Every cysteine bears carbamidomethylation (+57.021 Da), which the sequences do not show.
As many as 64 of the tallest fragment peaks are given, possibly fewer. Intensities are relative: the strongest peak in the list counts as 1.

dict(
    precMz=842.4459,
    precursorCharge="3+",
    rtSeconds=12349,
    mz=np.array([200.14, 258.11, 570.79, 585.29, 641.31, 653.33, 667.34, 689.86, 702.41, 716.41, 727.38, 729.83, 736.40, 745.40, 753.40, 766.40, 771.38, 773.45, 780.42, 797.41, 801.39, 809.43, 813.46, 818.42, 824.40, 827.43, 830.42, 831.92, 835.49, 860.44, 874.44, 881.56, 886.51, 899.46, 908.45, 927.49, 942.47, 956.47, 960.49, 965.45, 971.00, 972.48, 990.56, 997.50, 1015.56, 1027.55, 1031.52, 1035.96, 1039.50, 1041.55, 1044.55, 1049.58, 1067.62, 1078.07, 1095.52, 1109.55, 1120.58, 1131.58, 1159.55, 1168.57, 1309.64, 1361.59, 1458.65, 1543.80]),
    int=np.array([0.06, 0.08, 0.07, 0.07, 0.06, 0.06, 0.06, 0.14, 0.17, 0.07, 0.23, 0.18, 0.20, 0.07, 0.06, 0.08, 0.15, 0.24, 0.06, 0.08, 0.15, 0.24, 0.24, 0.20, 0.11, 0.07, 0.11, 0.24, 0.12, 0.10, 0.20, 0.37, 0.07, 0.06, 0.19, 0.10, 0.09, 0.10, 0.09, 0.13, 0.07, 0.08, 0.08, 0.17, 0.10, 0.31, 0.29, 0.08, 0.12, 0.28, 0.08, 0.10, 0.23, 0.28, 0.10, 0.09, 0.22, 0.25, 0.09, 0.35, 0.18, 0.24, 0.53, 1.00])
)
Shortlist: {"AGELTLFIHPQTSDELAGSVALQK": "90%"}
Modified residues: none; Molecular formula: C112H181N29O37; Calculated monoisotopic mass: 2524.3173 Da; Share of listed intensity explained: 25%; Cleavages seen: 8 of 23; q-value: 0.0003; Source protein: Transcription elongation factor SPT6 (BN1205_092990, B6K9Y2); Position in protein: 1642-1665; Precursor neutral mass: 2524.316 Da; Residues whose order the peaks leave open: A1-E3, F7-H9, P10-D14, E15-L16, G18-K24
Annotated peaks: b3 = 258.11; b13-NH3²⁺ = 689.86; y7 = 702.41; y8 = 773.45; y16-H2O²⁺ = 831.92; y18²⁺ = 971.00; y10 = 1015.56; y19²⁺ = 1027.55; y20²⁺ = 1078.07; y15 = 1543.80

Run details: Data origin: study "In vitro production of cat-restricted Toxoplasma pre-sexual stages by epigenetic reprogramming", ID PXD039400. Organisms in this study: Homo sapiens and Toxoplasma gondii RH. Sample details: strain: RH AP2XII-1 mAID / AP2XI-2 mAID; material: infected human foreskin fibroblast cells; genotype: AP2XII-1 and AP2XI-2 conditional double knockdown (auxin-inducible degron); treatment: indole-3-acetic acid (AP2 depletion); time: 48 h; medium: DMEM with 10% fetal bovine serum. Protease for the digest: trypsin. Data acquired on Q Exactive HF.